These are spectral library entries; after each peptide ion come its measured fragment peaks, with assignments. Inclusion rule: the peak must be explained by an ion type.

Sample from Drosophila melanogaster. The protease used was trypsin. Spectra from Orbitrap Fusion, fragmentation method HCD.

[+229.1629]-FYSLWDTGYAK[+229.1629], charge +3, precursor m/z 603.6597
136.076  44 = imm Y
159.092  63 = imm W
230.170  43 = whole tag
302.113  6 = int WD
349.244  6 = a1
376.276  73 = y1
377.239  18 = b1
447.313  100 = y2
540.302  25 = b2
599.339  8 = a3
609.324  17 = b3-18
610.376  32 = y3
627.334  72 = b3
667.398  41 = y4
712.423  19 = a4
722.408  17 = b4-18
740.418  66 = b4
768.446  14 = y5
883.472  10 = y6
926.498  7 = b5
1041.525  17 = b6
1042.527  19 = b6 iso1
Assignment confidence: 99%

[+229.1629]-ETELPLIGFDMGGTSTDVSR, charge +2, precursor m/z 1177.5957
175.119  15 = y1
183.149  5 = int LP-28
211.144  7 = int LP
230.170  60 = whole tag
262.151  6 = y2
331.218  13 = a1
359.212  27 = b1
361.219  41 = y3
432.265  8 = a2
460.260  19 = b2
561.308  29 = a3
571.292  7 = b3-18
589.302  100 = b3
674.390  18 = a4
702.386  52 = b4
799.439  10 = b5
879.417  7 = y9
884.528  6 = a6
912.523  20 = b6
1010.457  44 = y10
1025.606  8 = b7
1329.572  16 = y13
1652.794  17 = y16
1653.797  30 = y16 iso1
Assignment confidence: 99%

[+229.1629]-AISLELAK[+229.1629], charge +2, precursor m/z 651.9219
230.170  100 = whole tag
273.212  29 = a1
301.207  77 = b1
376.275  54 = y1
386.296  20 = a2
414.291  48 = b2
447.312  42 = y2
473.328  5 = a3
483.312  6 = b3-18
501.323  43 = b3
560.396  40 = y3
586.412  8 = a4
596.396  7 = b4-18
614.407  24 = b4
642.918  9 = precursor-18(2+)
671.428  4 = y4-18
689.438  34 = y4
715.454  10 = a5
743.449  71 = b5
802.523  19 = y5
856.533  38 = b6
889.555  56 = y6
927.570  25 = b7
1002.638  30 = y7
Assignment confidence: 99%

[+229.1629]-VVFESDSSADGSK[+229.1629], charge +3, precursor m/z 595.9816
120.081  13 = imm F
157.061  9 = int SS-18
159.077  8 = int SA
175.072  6 = int SS
185.056  5 = int SD-18
203.067  12 = int SD
230.171  42 = whole tag
277.119  6 = int FE
301.244  11 = a1
329.239  32 = b1
376.276  50 = y1
428.308  70 = b2
463.309  34 = y2
502.320  6 = y3-18
520.330  100 = y3
547.382  6 = a3
575.377  76 = b3
617.347  14 = y4-18
635.358  87 = y4
676.425  10 = a4
688.385  8 = y5-18
704.420  77 = b4
706.395  27 = y5
773.442  12 = b5-18
791.452  22 = b5
793.427  9 = y6
888.469  5 = b6-18
906.480  48 = b6
975.501  14 = b7-18
993.512  10 = b7
1062.534  14 = b8-18
Assignment confidence: 99%

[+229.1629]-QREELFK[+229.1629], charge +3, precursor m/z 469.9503
120.081  32 = imm F
230.170  73 = whole tag
257.669  14 = b2(2+)
322.190  11 = b3(2+)
358.229  20 = b1
376.276  81 = y1
386.711  37 = b4(2+)
497.304  29 = b2-17
523.345  100 = y2
625.360  31 = b3-18
636.429  33 = y3
755.390  58 = b4-17
765.472  13 = y4
772.416  13 = b4
868.474  15 = b5-17
Assignment confidence: 99%